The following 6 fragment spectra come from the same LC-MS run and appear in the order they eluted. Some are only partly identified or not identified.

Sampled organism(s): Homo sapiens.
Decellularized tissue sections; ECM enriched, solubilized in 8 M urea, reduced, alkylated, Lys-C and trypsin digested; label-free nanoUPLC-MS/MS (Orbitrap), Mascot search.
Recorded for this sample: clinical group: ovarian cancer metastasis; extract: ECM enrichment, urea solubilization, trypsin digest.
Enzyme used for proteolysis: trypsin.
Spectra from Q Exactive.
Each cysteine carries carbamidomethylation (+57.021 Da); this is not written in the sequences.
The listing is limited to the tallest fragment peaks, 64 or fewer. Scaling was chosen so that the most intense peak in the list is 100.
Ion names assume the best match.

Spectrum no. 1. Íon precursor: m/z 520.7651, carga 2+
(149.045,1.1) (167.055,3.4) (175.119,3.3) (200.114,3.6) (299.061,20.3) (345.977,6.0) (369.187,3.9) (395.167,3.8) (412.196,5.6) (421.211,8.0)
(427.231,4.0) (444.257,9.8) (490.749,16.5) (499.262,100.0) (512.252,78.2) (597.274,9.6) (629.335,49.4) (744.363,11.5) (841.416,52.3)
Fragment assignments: {"prec-NH3²⁺": 512.25, "y8": 841.42, "y6": 629.34, "y7": 744.36, "y4": 444.26, "b5": 597.27, "y8²⁺": 421.21, "b3": 412.20, "y4-NH3": 427.23, "b3-NH3": 395.17, "b1": 200.11, "y1": 175.12}
Call: [Carbamyl]-RPDGQPATR
Conf.: fairly high, 90%
Also possible: none close
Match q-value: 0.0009; Protein's organism: Homo sapiens; Measured neutral mass: 1039.516 Da

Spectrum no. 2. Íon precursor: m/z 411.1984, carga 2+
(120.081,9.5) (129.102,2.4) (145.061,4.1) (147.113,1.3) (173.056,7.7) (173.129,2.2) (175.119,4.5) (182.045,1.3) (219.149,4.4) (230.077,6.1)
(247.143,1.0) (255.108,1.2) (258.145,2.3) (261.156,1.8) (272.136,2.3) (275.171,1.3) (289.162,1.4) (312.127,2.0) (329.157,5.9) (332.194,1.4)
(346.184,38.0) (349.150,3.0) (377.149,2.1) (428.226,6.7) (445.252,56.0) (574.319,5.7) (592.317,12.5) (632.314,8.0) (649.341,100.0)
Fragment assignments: {"y6": 649.34, "y4": 445.25, "y3": 346.18, "y5": 592.32, "imm. F": 120.08, "y6-NH3": 632.31, "b1": 173.06, "y4-NH3": 428.23, "b2": 230.08, "y3-NH3": 329.16, "y1": 175.12, "internal-FV-CO": 219.15, "a1": 145.06, "a3": 349.15, "y2-NH3": 272.14, "b3": 377.15, "y2": 289.16, "internal-FV": 247.14}
Call: [Carbamyl]-EGFVGNR
Conf.: fairly high, 90%
Also possible: none close
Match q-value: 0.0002; Protein's organism: Homo sapiens; Measured neutral mass: 820.382 Da

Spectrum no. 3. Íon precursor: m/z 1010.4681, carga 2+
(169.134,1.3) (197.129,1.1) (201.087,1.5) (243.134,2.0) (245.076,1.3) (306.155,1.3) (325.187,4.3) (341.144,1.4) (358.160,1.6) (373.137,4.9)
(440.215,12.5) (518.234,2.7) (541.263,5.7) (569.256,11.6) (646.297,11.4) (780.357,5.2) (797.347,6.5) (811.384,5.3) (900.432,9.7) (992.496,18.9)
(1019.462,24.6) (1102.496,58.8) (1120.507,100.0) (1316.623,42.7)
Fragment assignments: {"b10": 1120.51, "b10-H2O": 1102.50, "b12": 1316.62, "b9": 1019.46, "internal-PVQD": 440.22, "internal-PVQDE": 569.26, "b6": 646.30, "y8": 900.43, "b14²⁺": 780.36, "internal-QDE": 373.14, "internal-PVQ": 325.19, "b5": 518.23, "internal-EL": 243.13, "internal-DEL": 358.16, "y2-H2O": 201.09, "internal-PDQ": 341.14, "b3": 306.16, "internal-DE": 245.08, "internal-PV-CO": 169.13, "internal-PV": 197.13}
Call: APHPDQPEFTPVQDELEA
Conf.: fairly high, 90%
Also possible: none close
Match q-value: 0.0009; Protein's organism: Homo sapiens; Measured neutral mass: 2018.922 Da

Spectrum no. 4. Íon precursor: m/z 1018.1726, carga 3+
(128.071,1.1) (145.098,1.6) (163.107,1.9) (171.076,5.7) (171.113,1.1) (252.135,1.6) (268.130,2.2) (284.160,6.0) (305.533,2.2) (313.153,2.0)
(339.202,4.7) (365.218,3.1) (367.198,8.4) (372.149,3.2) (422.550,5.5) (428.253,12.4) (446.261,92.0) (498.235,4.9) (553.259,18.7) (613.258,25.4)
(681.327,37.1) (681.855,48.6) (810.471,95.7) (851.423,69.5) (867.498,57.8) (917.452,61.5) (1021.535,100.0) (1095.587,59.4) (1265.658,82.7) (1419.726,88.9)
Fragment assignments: {"b11": 1021.54, "y8": 810.47, "y15": 1419.73, "y13": 1265.66, "b9": 851.42, "y11": 1095.59, "y9": 867.50, "y14²⁺": 681.86, "internal-P[Oxidation]GPVGE": 553.26, "internal-P[Oxidation]GPV": 367.20, "b3": 284.16, "internal-P[Oxidation]G": 171.08, "internal-GEQG": 372.15, "internal-P[Oxidation]GP": 268.13, "internal-P[Oxidation]GAA": 313.15, "b2": 171.11}
Call: GIP[Oxidation]GPVGEQGLP[Oxidation]GAAGQDGPP[Oxidation]GPMGPP[Oxidation]GLP[Oxidation]GLK
Conf.: very low, 35%
Also possible: none of these - medium, 65%
Measured neutral mass: 3051.496 Da

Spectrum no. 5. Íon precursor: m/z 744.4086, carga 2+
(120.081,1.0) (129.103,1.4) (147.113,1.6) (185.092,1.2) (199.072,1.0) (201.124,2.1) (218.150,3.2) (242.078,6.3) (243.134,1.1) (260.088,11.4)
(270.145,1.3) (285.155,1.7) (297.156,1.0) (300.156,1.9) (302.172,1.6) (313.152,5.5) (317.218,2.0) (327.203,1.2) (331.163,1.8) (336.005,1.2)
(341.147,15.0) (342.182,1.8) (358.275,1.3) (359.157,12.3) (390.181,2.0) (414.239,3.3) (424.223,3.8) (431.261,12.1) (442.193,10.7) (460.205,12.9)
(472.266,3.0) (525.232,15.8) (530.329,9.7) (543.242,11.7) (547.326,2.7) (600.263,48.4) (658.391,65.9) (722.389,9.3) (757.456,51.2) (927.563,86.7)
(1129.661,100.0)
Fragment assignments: {"y12": 1129.66, "y10": 927.56, "y7": 658.39, "y8": 757.46, "b6-H2O": 600.26, "b3-H2O": 341.15, "b4": 460.21, "b3": 359.16, "y4": 431.26, "b5-H2O": 543.24, "b2": 260.09, "b4-H2O": 442.19, "y5": 530.33, "b2-H2O": 242.08, "y4-NH3": 414.24, "y2": 218.15, "y2-NH3": 201.12, "y3": 317.22, "a3": 331.16, "internal-AVN": 285.16, "internal-TVT": 302.17, "y1": 147.11, "y1-H2O": 129.10, "internal-GLVG": 327.20}
Call: [Carbamyl]-DTVTTGLVGAVNVAK
Conf.: fairly high, 90%
Also possible: none close
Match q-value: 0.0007; Protein's organism: Homo sapiens; Measured neutral mass: 1486.803 Da

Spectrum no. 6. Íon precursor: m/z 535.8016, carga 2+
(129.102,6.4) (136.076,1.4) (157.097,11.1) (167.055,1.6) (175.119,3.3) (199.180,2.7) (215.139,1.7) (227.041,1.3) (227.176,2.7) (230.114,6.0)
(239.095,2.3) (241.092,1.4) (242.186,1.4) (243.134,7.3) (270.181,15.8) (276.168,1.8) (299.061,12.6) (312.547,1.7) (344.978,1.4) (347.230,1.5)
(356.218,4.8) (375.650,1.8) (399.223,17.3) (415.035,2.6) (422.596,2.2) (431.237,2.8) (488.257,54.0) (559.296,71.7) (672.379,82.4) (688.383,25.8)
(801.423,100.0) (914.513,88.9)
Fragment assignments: no assignments
Call: no peptide assigned
Measured neutral mass: 1069.589 Da